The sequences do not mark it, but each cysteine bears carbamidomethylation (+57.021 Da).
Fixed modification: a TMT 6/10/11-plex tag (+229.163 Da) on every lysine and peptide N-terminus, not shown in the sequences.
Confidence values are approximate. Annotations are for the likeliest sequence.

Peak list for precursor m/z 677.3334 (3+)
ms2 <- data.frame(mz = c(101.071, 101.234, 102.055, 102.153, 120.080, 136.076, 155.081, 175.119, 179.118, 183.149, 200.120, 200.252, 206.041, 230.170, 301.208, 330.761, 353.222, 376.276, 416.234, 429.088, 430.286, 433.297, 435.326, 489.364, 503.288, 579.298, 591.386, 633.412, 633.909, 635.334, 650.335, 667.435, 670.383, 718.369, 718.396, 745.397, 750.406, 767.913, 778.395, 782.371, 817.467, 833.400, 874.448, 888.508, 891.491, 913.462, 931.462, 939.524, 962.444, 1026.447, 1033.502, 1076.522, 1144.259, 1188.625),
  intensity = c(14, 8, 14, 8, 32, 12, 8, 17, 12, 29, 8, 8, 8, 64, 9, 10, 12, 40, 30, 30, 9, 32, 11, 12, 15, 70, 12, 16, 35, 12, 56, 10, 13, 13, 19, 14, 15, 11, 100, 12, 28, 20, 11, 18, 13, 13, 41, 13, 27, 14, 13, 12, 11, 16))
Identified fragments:
* 101.071 = immonium Q
* 102.055 = immonium E
* 120.080 = immonium F
* 136.076 = immonium Y
* 175.119 = y1
* 230.170 = tag ion
* 301.208 = b1
* 416.234 = b2
* 579.298 = b3
* 635.334 = y5
* 650.335 = b4
* 778.395 = b5
* 782.371 = y6
* 874.448 = b6-NH3
* 891.491 = b6
* 1026.447 = y8
Putative IDs:
1. ADYAQLLEDM[Oxidation]QNAFR: confident
Mods: oxidation on M10 | Calculated monoisotopic mass: 2028.9778 Da | Error: +0.3 ppm | Explained intensity: 43% | Bonds covered: 10 of 14 | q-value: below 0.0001 | Neutral mass: 2028.978 Da | Order taken from the database: E8-D9, Q11-F14

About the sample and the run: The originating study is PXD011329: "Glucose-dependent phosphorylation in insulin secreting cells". The sample analysed here came from Rattus norvegicus. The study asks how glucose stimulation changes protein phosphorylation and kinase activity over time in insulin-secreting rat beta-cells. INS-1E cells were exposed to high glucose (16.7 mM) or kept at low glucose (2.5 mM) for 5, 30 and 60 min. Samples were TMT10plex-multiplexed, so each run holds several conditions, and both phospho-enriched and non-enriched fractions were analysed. Protease: trypsin. Recorded on LTQ Orbitrap Elite.